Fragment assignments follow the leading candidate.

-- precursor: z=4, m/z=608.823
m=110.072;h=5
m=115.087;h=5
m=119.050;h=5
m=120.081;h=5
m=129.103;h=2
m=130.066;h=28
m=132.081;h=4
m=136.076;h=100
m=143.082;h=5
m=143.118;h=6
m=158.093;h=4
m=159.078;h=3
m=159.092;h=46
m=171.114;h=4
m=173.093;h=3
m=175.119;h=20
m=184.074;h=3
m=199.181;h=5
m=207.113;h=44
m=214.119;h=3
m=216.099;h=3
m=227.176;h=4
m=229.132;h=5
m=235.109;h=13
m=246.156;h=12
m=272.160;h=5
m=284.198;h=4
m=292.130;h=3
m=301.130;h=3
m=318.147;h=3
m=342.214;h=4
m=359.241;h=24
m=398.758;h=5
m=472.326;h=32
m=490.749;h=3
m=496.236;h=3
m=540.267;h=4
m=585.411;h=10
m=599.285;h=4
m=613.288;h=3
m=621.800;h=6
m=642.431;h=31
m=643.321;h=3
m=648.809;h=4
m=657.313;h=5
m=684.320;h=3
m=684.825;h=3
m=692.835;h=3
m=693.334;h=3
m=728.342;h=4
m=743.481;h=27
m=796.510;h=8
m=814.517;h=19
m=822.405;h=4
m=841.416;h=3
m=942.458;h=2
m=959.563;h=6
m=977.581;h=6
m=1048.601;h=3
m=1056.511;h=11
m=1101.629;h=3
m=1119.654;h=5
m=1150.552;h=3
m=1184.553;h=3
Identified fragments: Imm-H at 110.072, AA-CO internal at 115.087, Imm-Y at 136.076, AA internal at 143.082, GI-CO internal at 143.118, y1-NH3 at 158.093, TG internal at 159.078, Imm-W at 159.092, GI internal at 171.114, AT internal at 173.093, y1 at 175.119, LL-CO internal at 199.181, a2 at 207.113, AAA internal at 214.119, TN internal at 216.099, LL internal at 227.176, y2-NH3 at 229.132, b2 at 235.109, y2 at 246.156, GLT internal at 272.160, GLL internal at 284.198, b3 at 292.130, NW internal at 301.130, y3-NH3 at 342.214, y3 at 359.241, y8-H2O(2+) at 398.758, y4 at 472.326, y5 at 585.411, b11-NH3(2+) at 613.288, b11(2+) at 621.800, y6 at 642.431, b12-NH3(2+) at 648.809, b12(2+) at 657.313, b13-NH3(2+) at 684.320, b13-NH3(2+) isotope at 684.825, b13(2+) at 692.835, b13(2+) isotope at 693.334, b7 at 728.342, y7 at 743.481, y8-H2O at 796.510, y8 at 814.517, b8 at 841.416, b9 at 942.458, y9-H2O at 959.563, y9 at 977.581, b10 at 1056.511, y11-H2O at 1101.629, y11 at 1119.654
Top candidate: AYGIEHGLTNWAAAYATGLLLAR 0.99
Formula: C112H170N30O31
Intensity explained: 87%
Source protein: Large ribosomal subunit protein uL18 (rpl-5, O59953)

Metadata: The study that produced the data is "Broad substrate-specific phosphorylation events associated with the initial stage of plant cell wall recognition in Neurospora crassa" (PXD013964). The biological source of the sample is Neurospora crassa. Sample conditions: strain: FGSC 2489; genotype: wild type; medium: Vogel's salts, pre-grown on 2% sucrose; treatment: cellobiose; dose: 0.5%; time: 2 minute. Digestion protease: trypsin. The measurements were made on Q Exactive.